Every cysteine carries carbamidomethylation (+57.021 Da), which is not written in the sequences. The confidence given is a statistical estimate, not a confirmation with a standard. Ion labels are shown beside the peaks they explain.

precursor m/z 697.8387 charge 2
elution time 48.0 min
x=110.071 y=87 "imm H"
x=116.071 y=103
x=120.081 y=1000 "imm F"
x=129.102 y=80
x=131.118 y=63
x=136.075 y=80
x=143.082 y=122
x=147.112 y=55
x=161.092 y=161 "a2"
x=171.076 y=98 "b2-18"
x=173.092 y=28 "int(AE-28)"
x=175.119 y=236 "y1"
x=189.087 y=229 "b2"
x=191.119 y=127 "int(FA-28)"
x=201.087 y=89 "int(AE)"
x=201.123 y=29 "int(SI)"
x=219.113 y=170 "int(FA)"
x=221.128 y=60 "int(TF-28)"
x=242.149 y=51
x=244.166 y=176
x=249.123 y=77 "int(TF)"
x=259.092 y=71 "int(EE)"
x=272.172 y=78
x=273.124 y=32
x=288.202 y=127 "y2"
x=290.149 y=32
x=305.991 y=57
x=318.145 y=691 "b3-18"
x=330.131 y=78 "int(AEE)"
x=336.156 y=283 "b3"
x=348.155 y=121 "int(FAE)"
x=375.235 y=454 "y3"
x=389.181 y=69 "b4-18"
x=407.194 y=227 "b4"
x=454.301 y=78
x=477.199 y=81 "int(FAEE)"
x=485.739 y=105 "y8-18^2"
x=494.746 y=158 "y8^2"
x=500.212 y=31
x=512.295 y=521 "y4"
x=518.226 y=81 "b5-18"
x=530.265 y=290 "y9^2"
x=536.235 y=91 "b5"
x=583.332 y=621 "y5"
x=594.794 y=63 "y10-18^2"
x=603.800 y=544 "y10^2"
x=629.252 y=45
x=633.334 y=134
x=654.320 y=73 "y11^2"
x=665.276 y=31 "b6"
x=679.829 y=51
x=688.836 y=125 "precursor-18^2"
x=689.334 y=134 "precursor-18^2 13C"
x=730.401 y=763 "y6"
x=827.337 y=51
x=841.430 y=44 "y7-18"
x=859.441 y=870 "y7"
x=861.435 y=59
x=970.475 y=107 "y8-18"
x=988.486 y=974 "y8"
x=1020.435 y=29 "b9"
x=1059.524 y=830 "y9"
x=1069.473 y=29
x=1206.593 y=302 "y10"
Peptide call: STFAEEFAHSIR [0.99]
Modifications: none; Chemical formula: C62H91N17O20; Precursor mass error: +0.2 ppm; Intensity explained: 89%; Bond coverage: 11 of 11; Protein match: WASH complex subunit 4 (WASHC4, Q2M389); Residues the ladder does not order: none

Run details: Material from Homo sapiens was analysed. MS/MS fragmentation: HCD.